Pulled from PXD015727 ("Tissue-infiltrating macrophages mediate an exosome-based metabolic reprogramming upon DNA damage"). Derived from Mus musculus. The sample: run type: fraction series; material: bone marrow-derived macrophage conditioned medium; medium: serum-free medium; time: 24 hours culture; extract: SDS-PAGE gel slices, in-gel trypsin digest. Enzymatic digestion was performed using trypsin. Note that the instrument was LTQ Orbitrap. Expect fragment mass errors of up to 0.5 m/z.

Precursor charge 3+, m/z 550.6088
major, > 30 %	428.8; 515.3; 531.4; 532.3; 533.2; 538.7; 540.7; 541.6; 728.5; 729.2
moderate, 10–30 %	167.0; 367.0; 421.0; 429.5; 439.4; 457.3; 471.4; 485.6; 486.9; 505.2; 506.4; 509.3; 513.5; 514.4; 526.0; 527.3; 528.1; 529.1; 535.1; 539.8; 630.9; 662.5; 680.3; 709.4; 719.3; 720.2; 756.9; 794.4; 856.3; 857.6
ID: [Carbamidomethyl]-HPDSSVNFAEFSKK
Certainty: 0.40
Other candidates: H[Carbamidomethyl]PDSSVNFAEFSKK (confidence 0.30)
These differ only in where the modification sits.
Measured neutral mass: 1648.805 Da
Peak assignments for the first candidate:
y13++	728.5
y7++	428.8
y4	509.3
y7	856.3
y13-H2O++	719.3
b7	794.4
y6	709.4
b6	680.3
b8++	471.4
a1	167.0